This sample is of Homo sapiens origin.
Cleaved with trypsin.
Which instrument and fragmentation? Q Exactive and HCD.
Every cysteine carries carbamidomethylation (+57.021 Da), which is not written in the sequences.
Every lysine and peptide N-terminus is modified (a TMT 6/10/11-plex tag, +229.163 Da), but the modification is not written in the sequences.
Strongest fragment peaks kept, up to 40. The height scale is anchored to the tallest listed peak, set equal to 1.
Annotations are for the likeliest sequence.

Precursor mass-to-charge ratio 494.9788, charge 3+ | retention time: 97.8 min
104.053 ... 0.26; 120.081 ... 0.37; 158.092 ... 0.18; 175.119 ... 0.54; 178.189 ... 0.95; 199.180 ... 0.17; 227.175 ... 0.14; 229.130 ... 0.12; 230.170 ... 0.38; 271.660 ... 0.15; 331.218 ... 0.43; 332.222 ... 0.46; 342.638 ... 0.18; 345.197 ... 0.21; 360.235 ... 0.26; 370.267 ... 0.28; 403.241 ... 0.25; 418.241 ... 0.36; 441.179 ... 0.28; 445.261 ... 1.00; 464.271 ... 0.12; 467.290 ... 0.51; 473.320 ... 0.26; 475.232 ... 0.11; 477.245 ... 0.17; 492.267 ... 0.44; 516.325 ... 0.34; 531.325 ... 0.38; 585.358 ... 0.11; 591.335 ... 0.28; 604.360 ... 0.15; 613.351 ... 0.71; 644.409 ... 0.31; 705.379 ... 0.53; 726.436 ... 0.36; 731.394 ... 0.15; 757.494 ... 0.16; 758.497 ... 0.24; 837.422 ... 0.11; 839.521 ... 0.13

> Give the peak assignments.
175.12 y1; 418.24 y4; 531.33 y5; 644.41 y6; 757.49 y7; 445.26 b2; 613.35 b4; 726.44 b5; 839.52 b6; 158.09 y1-NH3; 229.13 y2-NH3; 585.36 a4; 230.17 cleaved tag

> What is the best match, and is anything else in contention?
{"SQPAILLLTAAR": "99%"}

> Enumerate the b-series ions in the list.
b2, b4, b5 and b6.

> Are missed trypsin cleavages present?
None.